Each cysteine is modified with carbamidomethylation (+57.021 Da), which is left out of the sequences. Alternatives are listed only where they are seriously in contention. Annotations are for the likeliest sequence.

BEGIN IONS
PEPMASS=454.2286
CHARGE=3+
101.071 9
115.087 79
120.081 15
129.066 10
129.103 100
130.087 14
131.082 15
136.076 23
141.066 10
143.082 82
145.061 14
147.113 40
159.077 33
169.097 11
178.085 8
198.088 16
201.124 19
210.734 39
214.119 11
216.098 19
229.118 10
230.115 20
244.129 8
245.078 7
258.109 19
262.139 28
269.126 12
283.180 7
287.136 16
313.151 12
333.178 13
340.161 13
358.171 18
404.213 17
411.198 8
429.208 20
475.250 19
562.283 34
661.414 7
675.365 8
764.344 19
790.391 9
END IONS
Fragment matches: 101.071 -> int(GA-CO); 115.087 -> a2; 129.066 -> int(GA); 129.103 -> y1-H2O; 130.087 -> y1-NH3; 131.082 -> int(AS-CO); 141.066 -> int(AS-H2O); 143.082 -> b2; 145.061 -> int(SG); 147.113 -> y1; 159.077 -> int(AS); 198.088 -> int(ASG-H2O); 201.124 -> int(LS); 214.119 -> b3; 216.098 -> int(ASG); 229.118 -> int(DL); 230.115 -> int(AAS); 244.129 -> y2-H2O; 258.109 -> int(AAD); 262.139 -> y2; 287.136 -> int(AASG); 333.178 -> y3; 340.161 -> b5-H2O; 358.171 -> b5; 404.213 -> y4; 411.198 -> b6-H2O; 429.208 -> b6; 475.250 -> y5; 562.283 -> y6; 675.365 -> y7; 790.391 -> y8
Putative peptide: AAASGAAADLSAAADK [99%]
Mods: none
Precursor error: +0.7 ppm
Bonds covered: 12 of 15
Order not shown by the fragments: S4-G5

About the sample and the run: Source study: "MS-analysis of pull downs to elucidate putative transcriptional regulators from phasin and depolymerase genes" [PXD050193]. Organism of origin: Cupriavidus necator H16. Sample details: strain: Re2058/pCB113 (derived from H16); material: promoter pull-down eluate from crude protein extract; medium: mineral salts medium with canola oil and urea; treatment: promoter DNA pull-down. Enzyme used for proteolysis: trypsin. The peptides were measured on Q Exactive HF. Fragment m/z values are singly charged equivalents where a charge could be assigned, and as recorded otherwise.